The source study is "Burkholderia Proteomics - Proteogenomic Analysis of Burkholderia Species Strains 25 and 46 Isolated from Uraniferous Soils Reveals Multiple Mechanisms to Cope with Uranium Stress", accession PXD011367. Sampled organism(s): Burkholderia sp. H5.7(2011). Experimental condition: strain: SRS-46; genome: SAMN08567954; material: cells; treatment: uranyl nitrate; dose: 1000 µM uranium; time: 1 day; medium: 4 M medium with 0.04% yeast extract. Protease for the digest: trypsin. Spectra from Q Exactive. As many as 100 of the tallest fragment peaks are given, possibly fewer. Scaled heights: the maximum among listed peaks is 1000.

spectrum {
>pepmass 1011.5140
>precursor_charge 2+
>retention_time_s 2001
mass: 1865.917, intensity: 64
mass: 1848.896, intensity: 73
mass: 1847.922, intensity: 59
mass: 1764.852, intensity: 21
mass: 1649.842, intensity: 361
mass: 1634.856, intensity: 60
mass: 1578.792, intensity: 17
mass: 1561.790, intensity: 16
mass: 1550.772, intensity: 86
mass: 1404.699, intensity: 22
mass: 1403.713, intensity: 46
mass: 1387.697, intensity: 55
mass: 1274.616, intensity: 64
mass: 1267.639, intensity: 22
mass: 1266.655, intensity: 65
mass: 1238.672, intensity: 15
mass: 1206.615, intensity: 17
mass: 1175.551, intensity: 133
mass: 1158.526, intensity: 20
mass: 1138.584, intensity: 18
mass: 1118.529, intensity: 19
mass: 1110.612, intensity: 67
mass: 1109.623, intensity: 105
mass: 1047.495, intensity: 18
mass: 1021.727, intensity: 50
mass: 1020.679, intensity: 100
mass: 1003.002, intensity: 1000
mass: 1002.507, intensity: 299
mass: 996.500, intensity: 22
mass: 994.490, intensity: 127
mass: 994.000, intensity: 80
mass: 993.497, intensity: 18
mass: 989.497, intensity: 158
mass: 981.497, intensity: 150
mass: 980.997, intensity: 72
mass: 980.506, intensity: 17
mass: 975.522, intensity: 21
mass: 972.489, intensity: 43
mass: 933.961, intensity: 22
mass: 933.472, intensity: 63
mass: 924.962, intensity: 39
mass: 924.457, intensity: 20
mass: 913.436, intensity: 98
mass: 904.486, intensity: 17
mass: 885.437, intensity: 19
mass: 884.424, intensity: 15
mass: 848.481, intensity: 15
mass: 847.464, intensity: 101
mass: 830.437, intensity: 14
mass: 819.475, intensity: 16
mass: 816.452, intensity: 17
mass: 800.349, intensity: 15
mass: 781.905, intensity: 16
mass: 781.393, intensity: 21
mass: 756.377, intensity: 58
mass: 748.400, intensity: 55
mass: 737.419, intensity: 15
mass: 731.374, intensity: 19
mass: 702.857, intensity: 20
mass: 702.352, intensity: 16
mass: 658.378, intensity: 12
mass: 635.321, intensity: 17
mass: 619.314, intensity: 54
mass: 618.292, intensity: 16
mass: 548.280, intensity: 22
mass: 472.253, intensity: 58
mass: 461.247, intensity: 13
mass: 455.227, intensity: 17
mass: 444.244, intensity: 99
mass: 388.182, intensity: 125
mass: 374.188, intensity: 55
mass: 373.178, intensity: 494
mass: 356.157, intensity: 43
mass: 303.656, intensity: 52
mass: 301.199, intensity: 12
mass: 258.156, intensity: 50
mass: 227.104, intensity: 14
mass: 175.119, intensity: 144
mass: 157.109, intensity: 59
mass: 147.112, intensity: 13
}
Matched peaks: 175.12 = y1 | 461.25 = y4 | 548.28 = y5 | 619.31 = y6 | 756.38 = y7 | 884.42 = y8 | 1047.50 = y9 | 1274.62 = y12 | 1387.70 = y13 | 1550.77 = y14 | 1649.84 = y15 | 1764.85 = y16 | 1865.92 = y17 | 933.47 = y17(2+) | 258.16 = b2 | 373.18 = b3 | 472.25 = b4 | 635.32 = b5 | 748.40 = b6 | 975.52 = b9 | 1138.58 = b10 | 1266.66 = b11 | 1403.71 = b12 | 702.35 = b12(2+) | 1561.79 = b14 | 781.39 = b14(2+) | 1847.92 = b17 | 924.46 = b17(2+) | 157.11 = y1-H2O | 1848.90 = y17-NH3 | 924.96 = y17-NH3(2+) | 356.16 = b3-NH3 | 455.23 = b4-NH3 | 618.29 = b5-NH3 | 731.37 = b6-NH3 | 1002.51 = p-H2O(2+) | 1003.00 = p-NH3(2+) | 702.86 = b12(2+)+i
First choice: RTDVYLIGGYQHASGTQR, probability 99%
Elemental formula: C87H136N28O28 | Mass error: +2.7 ppm | Intensity explained: 63% | Backbone bonds with an ion: 13 of 17 | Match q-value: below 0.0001 | Source protein: Porin (C5615_12355, A0A2S8IV55) | Position in protein: 338-355 | Observed mass: 2021.013 Da | Residues whose order the peaks leave open: I7-G9, G15-Q17